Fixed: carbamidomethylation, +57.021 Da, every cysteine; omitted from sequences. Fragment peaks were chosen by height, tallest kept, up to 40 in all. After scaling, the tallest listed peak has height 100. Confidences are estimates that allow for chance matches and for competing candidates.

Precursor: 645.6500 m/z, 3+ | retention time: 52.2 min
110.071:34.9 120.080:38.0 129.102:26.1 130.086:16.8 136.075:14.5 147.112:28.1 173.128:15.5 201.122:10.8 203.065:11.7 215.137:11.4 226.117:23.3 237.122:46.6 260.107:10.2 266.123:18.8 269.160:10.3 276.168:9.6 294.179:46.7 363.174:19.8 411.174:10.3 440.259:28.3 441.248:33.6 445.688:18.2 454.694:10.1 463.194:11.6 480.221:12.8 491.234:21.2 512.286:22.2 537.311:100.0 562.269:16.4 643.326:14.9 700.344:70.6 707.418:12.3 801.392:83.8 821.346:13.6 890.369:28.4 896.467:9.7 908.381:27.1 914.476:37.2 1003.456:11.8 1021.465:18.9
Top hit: PQHQAGSDSLLTGMAFFK
ID confidence: 99%
Modified residues: none; Elemental formula: C86H131N23O26S; Calculated mass: 1933.9356 Da; Matched intensity: 76%; Backbone bonds with an ion: 14 of 17; Precursor neutral mass: 1933.928 Da
Marked peaks: 801.392 -> y7, 700.344 -> y6, 294.179 -> y2, 120.080 -> F immonium, 914.476 -> y8, 110.071 -> H immonium, 441.248 -> y3, 890.369 -> b9-H2O, 147.112 -> y1, 908.381 -> b9, 129.102 -> y1-H2O, 226.117 -> b2, 512.286 -> y4, 491.234 -> b4, 363.174 -> b3, 1021.465 -> b10, 266.123 -> int QH, 445.688 -> b9-H2O^2, 130.086 -> y1-NH3, 562.269 -> b5, 173.128 -> int SL-CO, 643.326 -> y5, 821.346 -> b8, 1003.456 -> b10-H2O, 203.065 -> int SD, 215.137 -> int LT, 201.122 -> int SL, 411.174 -> b8^2, 260.107 -> int GMA, 454.694 -> b9^2, 896.467 -> y8-H2O, 276.168 -> y2-H2O

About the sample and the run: Taxonomy: Homo sapiens. The experiment used HCD for fragmentation.